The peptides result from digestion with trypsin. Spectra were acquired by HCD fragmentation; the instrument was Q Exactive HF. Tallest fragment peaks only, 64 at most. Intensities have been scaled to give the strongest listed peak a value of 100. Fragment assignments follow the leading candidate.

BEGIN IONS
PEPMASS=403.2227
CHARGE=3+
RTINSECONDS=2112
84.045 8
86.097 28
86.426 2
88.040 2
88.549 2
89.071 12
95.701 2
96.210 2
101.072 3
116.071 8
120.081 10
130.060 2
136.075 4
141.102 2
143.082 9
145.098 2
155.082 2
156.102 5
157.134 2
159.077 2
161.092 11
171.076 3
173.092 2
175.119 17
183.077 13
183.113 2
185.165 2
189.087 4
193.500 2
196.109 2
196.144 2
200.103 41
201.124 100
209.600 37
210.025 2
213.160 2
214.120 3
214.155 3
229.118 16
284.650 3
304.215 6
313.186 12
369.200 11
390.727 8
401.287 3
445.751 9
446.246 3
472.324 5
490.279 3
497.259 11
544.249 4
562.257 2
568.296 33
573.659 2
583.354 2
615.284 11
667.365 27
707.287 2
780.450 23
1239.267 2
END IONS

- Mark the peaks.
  {"a2": 201.124, "int. AQ": 200.103, "y5": 568.296, "immonium L/I": 86.097, "y6": 667.365, "y7": 780.450, "y1": 175.119, "b2": 229.118, "int. IAQ": 313.186, "y3": 369.200, "y4": 497.259, "y7²⁺": 390.727, "immonium Q-NH3": 84.045, "immonium Q": 101.072, "y8-NH3²⁺": 446.246, "y9²⁺": 490.279, "y5²⁺": 284.650, "int. LV": 213.160, "int. LV-CO": 185.165, "a1": 88.040}

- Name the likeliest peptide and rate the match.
  * DIAQLVAQGHR, 99%

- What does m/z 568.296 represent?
  The peak at m/z 568.296 is assigned to y5, which represents the last 5 residues (AQGHR), charge 1+.

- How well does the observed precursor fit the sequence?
  Error in ppm: -0.5 (calculated m/z 403.2229).